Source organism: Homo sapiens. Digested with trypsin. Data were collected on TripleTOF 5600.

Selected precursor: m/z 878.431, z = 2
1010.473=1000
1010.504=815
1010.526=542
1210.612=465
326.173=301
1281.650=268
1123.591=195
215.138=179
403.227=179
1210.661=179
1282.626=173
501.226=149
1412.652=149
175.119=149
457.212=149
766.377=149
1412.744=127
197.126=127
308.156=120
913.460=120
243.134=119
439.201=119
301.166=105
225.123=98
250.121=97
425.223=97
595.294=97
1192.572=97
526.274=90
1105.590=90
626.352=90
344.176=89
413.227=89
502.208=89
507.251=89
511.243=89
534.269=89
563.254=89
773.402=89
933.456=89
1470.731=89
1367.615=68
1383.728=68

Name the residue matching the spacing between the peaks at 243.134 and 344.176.
Subtraction gives 101.042, which matches the residue mass of threonine (T) (101.048).

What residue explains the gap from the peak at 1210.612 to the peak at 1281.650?
The gap amounts to 71.038; the matching residue is alanine (A) at residue mass 71.037.

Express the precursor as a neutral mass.
Subtract 1.00728 from the m/z and multiply the result by 2: 1754.847 Da.

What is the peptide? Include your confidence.
1. ELTMASLPFTFDVER (0.99)

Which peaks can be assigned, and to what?
1010.504 (y8), 1210.612 (y10), 326.173 (b3-H2O), 1281.650 (y11), 1123.591 (y9), 215.138 (a2), 403.227 (y3), 501.226 (y4-NH3), 175.119 (y1), 457.212 (b4-H2O), 766.377 (y6), 243.134 (b2), 225.123 (b2-H2O), 344.176 (b3)

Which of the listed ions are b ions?
b2 and b3.

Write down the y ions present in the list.
y1, y3, y6, y8, y9, y10 and y11.

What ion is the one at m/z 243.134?
The annotation at m/z 243.134 is b2, which stands for the first 2 residues (EL), charge 1+.